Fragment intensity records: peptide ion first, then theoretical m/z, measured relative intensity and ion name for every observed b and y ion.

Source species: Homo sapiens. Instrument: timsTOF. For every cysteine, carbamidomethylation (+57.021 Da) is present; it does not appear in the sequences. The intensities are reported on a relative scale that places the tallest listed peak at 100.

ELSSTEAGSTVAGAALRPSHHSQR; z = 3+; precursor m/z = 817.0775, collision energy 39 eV
* 243.1339 = 76 <b2>
* 559.3023 = 65 <y9(2+)>
* 658.8502 = 25 <y12(2+)>
* 694.3687 = 71 <y13(2+)>
* 801.4101 = 54 <b17(2+)>
* 837.9427 = 100 <y16(2+)>
* 848.4122 = 40 <y7>
* 866.4535 = 71 <y17(2+)>
* 901.9720 = 80 <y18(2+)>
* 966.4933 = 58 <y19(2+)>
* 1017.0172 = 32 <y20(2+)>
* 1060.5332 = 52 <y21(2+)>
* 1104.0492 = 57 <y22(2+)>
* 1190.5536 = 34 <b13>

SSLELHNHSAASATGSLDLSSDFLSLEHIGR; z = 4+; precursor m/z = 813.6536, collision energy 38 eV
* 345.2245 = 33 <y3>
* 482.2834 = 40 <y4>
* 574.2782 = 100 <b11(2+)>
* 611.3260 = 4 <y5>
* 653.3127 = 66 <b13(2+)>
* 680.8464 = 54 <y12(2+)>
* 703.8366 = 30 <b14(2+)>
* 724.4100 = 12 <y6>
* 775.8633 = 4 <b16(2+)>
* 781.3839 = 27 <b7>
* 794.9019 = 25 <y14(2+)>
* 811.4421 = 27 <y7>
* 832.4053 = 20 <b17(2+)>
* 923.4707 = 30 <y17(2+)>
* 973.9945 = 35 <y18(2+)>
* 989.9769 = 39 <b20(2+)>
* 1147.5491 = 12 <b11>

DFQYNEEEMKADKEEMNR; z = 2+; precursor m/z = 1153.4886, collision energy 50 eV
* 263.1026 = 100 <b2>
* 420.2024 = 59 <y3>
* 549.2449 = 50 <y4>
* 806.3825 = 77 <y6>
* 921.4095 = 35 <y7>
* 1055.3953 = 46 <b8>

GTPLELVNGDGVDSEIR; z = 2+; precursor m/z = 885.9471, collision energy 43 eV
* 369.2133 = 60 <b4>
* 498.2558 = 34 <b5>
* 504.2776 = 26 <y4>
* 611.3399 = 100 <b6>
* 619.3046 = 88 <y5>
* 710.4083 = 53 <b7>
* 775.3945 = 8 <y7>
* 890.4214 = 63 <y8>
* 947.4429 = 69 <y9>

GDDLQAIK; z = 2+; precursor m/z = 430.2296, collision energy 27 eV
* 260.1969 = 41 <y2>
* 288.0826 = 13 <b3>
* 331.2340 = 45 <y3>
* 401.1667 = 42 <b4>
* 459.2926 = 100 <y4>
* 572.3766 = 57 <y5>
* 600.2624 = 49 <b6>
* 687.4036 = 58 <y6>
* 713.3464 = 31 <b7>
* 802.4305 = 72 <y7>

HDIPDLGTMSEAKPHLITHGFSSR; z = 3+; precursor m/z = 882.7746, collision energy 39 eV
* 253.0931 = 30 <b2>
* 366.1772 = 100 <b3>
* 690.3318 = 6 <y6>
* 725.8993 = 56 <y13(2+)>
* 904.4636 = 39 <y8>
* 978.4915 = 47 <y18(2+)>
* 1047.5255 = 73 <b19(2+)>
* 1141.0734 = 87 <y21(2+)>
* 1197.6154 = 29 <y22(2+)>
* 1251.6593 = 6 <y11>

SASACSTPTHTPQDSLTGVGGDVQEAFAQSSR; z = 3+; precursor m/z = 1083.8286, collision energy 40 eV
* 349.1830 = 63 <y3>
* 512.2463 = 78 <y9(2+)>
* 548.2787 = 54 <y5>
* 564.2083 = 43 <b6>
* 676.3155 = 65 <y13(2+)>
* 695.3471 = 30 <y6>
* 754.3604 = 77 <y15(2+)>
* 764.8203 = 52 <b15(2+)>
* 766.3842 = 46 <y7>
* 821.3623 = 100 <b16(2+)>
* 895.4268 = 51 <y8>
* 900.3969 = 37 <b18(2+)>
* 949.9311 = 42 <b19(2+)>
* 978.4418 = 61 <b20(2+)>
* 1006.9525 = 81 <b21(2+)>
* 1023.4854 = 32 <y9>
* 1026.4851 = 26 <y20(2+)>
* 1064.4661 = 50 <b22(2+)>
* 1114.0002 = 59 <b23(2+)>
* 1237.5808 = 70 <y11>
* 1242.5508 = 41 <b25(2+)>
* 1278.0693 = 42 <b26(2+)>
* 1293.1150 = 25 <y25(2+)>
* 1294.6022 = 55 <y12>

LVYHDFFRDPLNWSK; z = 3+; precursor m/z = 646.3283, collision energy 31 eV
* 213.1598 = 36 <b2>
* 420.2242 = 24 <y3>
* 508.2696 = 28 <y8(2+)>
* 597.2905 = 64 <b9(2+)>
* 645.8170 = 11 <b10(2+)>
* 647.3511 = 39 <y5>
* 655.3380 = 33 <y10(2+)>
* 702.3589 = 43 <b11(2+)>
* 712.8515 = 38 <y11(2+)>
* 744.4039 = 23 <y6>
* 759.3804 = 22 <b12(2+)>
* 781.3810 = 71 <y12(2+)>
* 862.9126 = 100 <y13(2+)>
* 912.4468 = 29 <y14(2+)>
* 1309.6688 = 28 <y10>

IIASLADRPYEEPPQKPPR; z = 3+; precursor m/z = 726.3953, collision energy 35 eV
* 298.2125 = 30 <b3>
* 369.2245 = 42 <y3>
* 410.2454 = 42 <y7(2+)>
* 497.3195 = 66 <y4>
* 498.3286 = 32 <b5>
* 679.8512 = 50 <b12(2+)>
* 722.4308 = 25 <y6>
* 747.3966 = 22 <y12(2+)>
* 819.4835 = 34 <y7>
* 840.4286 = 23 <y14(2+)>
* 840.4938 = 26 <b8>
* 840.9332 = 38 <b15(2+)>
* 896.9706 = 52 <y15(2+)>
* 940.4867 = 37 <y16(2+)>
* 948.5261 = 16 <y8>
* 976.0052 = 100 <y17(2+)>
* 1032.5472 = 23 <y18(2+)>
* 1100.6099 = 45 <b10>
* 1358.6951 = 5 <b12>

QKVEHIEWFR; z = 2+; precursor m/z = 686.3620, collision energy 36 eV
* 356.2292 = 100 <b3>
* 508.2667 = 81 <y3>
* 622.3307 = 52 <b5>
* 637.3093 = 45 <y4>
* 735.4148 = 43 <b6>
* 750.3933 = 49 <y5>
* 864.4574 = 17 <b7>
* 887.4523 = 26 <y6>
* 1016.4948 = 36 <y7>
* 1115.5632 = 30 <y8>

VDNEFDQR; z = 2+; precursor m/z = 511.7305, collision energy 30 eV
* 215.1026 = 26 <b2>
* 303.1775 = 81 <y2>
* 329.1456 = 32 <b3>
* 418.2045 = 71 <y3>
* 458.1881 = 31 <b4>
* 565.2729 = 85 <y4>
* 694.3155 = 25 <y5>
* 808.3584 = 66 <y6>
* 923.3854 = 100 <y7>

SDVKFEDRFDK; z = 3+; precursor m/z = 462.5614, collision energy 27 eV
* 302.1347 = 64 <b3>
* 542.7747 = 36 <y8(2+)>
* 565.3093 = 24 <y4>
* 620.2856 = 77 <b10(2+)>
* 680.3362 = 44 <y5>
* 706.3406 = 24 <b6>
* 809.3788 = 35 <y6>
* 956.4472 = 100 <y7>

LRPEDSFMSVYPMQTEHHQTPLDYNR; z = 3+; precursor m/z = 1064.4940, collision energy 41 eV
* 452.2252 = 24 <y3>
* 611.3148 = 67 <b5>
* 845.4152 = 32 <b7>
* 878.4366 = 55 <y7>
* 1006.4952 = 24 <y8>
* 1063.4877 = 61 <b9>
* 1093.4933 = 100 <b18(2+)>
* 1280.6130 = 81 <y10>
* 1370.6283 = 96 <b23(2+)>